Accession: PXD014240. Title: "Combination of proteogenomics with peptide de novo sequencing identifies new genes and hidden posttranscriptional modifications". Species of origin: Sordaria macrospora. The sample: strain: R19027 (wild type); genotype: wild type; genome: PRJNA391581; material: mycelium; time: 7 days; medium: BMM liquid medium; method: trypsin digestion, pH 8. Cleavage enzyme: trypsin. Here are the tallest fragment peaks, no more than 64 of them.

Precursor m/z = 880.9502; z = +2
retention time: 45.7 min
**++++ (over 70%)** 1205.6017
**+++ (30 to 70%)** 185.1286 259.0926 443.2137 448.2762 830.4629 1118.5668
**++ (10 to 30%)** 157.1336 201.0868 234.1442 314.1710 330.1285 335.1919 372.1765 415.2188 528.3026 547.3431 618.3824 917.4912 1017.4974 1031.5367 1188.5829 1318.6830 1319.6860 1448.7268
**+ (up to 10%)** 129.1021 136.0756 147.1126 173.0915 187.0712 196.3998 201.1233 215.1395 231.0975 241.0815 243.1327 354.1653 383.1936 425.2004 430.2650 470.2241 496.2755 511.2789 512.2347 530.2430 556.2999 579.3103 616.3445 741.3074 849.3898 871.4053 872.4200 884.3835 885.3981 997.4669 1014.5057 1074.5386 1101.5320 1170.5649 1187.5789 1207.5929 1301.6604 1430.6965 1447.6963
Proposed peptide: LAEEISSNSPDAVLTSK [confident, 99%]
Mods: none
Elemental formula: C74H125N19O30
Theoretical neutral mass: 1759.8840 Da
Error: +1.1 ppm
Share of listed intensity explained: 87%
Species: Sordaria macrospora
Observed mass: 1759.886 Da
Residues whose order the peaks leave open: L1-A2, P10-D11
Peaks accounted for:
m/z 1205.6017: y12
m/z 443.2137: b4
m/z 830.4629: y8
m/z 448.2762: y4
m/z 185.1286: b2
m/z 1118.5668: y11
m/z 259.0926: internal EE
m/z 1188.5829: y12-17
m/z 917.4912: y9
m/z 330.1285: internal AEE
m/z 335.1919: y3
m/z 314.1710: b3
m/z 1031.5367: y10
m/z 1319.6860: y13 isotope
m/z 1318.6830: y13
m/z 528.3026: a5
m/z 201.0868: internal AE
m/z 234.1442: y2
m/z 618.3824: y6
m/z 157.1336: a2
m/z 372.1765: internal EEI
m/z 415.2188: a4
m/z 547.3431: y5
m/z 556.2999: b5
m/z 354.1653: internal EEI-18
m/z 241.0815: internal EE-18
m/z 215.1395: internal LT
m/z 1014.5057: y10-17
m/z 383.1936: internal PDAV
m/z 1101.5320: y11-17
m/z 147.1126: y1
m/z 243.1327: internal EI
m/z 129.1021: y1-18
m/z 231.0975: internal EE-28
m/z 425.2004: b4-18
m/z 496.2755: internal PDAVL
m/z 1187.5789: y12-18
m/z 1301.6604: y13-17
m/z 1430.6965: y14-17
m/z 430.2650: y4-18
m/z 201.1233: internal IS
m/z 187.0712: internal DA
m/z 173.0915: internal AE-28